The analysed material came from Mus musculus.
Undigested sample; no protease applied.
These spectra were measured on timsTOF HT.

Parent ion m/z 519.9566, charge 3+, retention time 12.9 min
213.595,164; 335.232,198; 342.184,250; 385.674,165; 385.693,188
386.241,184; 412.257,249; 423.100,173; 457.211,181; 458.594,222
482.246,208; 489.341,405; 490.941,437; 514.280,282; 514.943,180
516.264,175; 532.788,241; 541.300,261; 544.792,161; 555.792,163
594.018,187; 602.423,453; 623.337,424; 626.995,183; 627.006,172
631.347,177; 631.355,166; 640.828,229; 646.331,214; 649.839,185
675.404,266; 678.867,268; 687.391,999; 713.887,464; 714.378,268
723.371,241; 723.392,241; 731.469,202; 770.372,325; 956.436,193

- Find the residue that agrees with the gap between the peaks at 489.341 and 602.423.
  gap=113.082; residue=leucine or isoleucine (L/I); residue mass=113.084

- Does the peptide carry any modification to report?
  The answer is no.

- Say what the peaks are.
  489.341 y4
602.423 y5
731.469 y6
623.337 y11^2
687.391 y12^2
458.594 y12^3
412.257 b4
541.300 b5
770.372 b7
385.693 b7^2
956.436 b9
649.839 b12^2
713.887 b13^2
386.241 y7-NH3^2
678.867 y12-NH3^2
640.828 b12-H2O^2
514.280 precursor-NH3^3

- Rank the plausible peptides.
  SPKVENDGELKTKL
Estimated confidence: 0.99
Also possible: nothing close